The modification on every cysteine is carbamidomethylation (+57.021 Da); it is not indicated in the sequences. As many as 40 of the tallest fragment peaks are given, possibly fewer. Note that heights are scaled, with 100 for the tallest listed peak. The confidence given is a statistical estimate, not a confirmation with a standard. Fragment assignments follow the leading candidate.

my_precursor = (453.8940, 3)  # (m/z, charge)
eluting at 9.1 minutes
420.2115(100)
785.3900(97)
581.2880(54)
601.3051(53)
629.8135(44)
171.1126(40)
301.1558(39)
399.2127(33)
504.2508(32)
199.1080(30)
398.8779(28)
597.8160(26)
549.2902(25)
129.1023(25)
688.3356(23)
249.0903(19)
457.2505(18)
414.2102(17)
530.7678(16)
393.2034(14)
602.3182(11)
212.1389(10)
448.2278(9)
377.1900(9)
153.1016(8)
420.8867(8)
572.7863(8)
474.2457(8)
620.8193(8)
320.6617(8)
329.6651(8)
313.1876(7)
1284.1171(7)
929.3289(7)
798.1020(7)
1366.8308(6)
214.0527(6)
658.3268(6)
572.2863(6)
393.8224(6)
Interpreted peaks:
ion	m/z
a2+	171.1126
b2+	199.1080
int. TM(+15.99)	249.0903
y5++	301.1558
int. KPS	313.1876
y7++	393.2034
y3-H2O+	399.2127
y11+++	420.2115
y8++	457.2505
y4+	504.2508
y9++	530.7678
y10-CH4SO++	549.2902
y10-H2O++	572.2863
y10++	581.2880
y11-CH4SO++	597.8160
y5+	601.3051
y11++	629.8135
int. PTM(+15.99)KPS	658.3268
y6+	688.3356
y7+	785.3900
Top hit: TPTM(+15.99)KPSPSQNR [very high, 99%]
Monoisotopic mass: 1358.6612 Da | Mass error: -0.8 ppm | Matched intensity: 77% | Source protein: Striated muscle preferentially expressed protein kinase (SPEG, Q15772) | Residues: 847-858 | Protein's organism: Homo sapiens

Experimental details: Organism(s): Homo sapiens. The enzyme used for digestion was trypsin. Fragmented by HCD.